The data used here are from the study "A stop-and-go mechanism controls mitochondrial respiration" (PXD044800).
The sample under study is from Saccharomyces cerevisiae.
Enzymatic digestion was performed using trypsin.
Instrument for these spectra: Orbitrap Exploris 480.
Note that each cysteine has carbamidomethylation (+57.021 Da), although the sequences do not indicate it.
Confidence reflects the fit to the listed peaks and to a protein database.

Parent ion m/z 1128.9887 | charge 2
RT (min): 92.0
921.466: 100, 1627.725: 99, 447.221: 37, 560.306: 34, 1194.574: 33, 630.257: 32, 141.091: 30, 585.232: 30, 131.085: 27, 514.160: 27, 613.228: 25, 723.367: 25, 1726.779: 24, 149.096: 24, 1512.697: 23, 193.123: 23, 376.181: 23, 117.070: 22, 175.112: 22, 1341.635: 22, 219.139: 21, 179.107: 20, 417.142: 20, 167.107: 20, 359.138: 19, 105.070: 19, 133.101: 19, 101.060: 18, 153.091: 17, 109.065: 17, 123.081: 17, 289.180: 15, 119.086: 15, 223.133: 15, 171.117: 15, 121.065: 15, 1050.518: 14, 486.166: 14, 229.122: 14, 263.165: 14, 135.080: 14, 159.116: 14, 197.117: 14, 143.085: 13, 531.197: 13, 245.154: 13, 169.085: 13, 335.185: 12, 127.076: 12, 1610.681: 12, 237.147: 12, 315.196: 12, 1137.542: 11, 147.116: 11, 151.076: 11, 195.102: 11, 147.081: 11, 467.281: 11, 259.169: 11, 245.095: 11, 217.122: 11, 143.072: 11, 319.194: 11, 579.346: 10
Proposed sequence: DGPM(ox)NVN(deam)GNFGSEPTYLANDK
Reliability: 95%
Not ruled out: -
PTMs: oxidation on M4 and deamidation on N7; Calculated mass: 2255.9641 Da; Error: -0.6 ppm; Residues whose order the peaks leave open: D1-M4, G8-N9, P14-T15, N19-K21
Peak assignments: 245.095 is internal-PM(ox), 359.138 is internal-PM(ox)N, 376.181 is y3, 417.142 is b4, 447.221 is y4, 514.160 is b5-NH3, 531.197 is b5, 560.306 is y5, 613.228 is b6-NH3, 630.257 is b6, 723.367 is y6, 921.466 is y8, 1050.518 is y9, 1137.542 is y10, 1194.574 is y11, 1341.635 is y12, 1512.697 is y14, 1610.681 is y15-NH3, 1627.725 is y15, 1726.779 is y16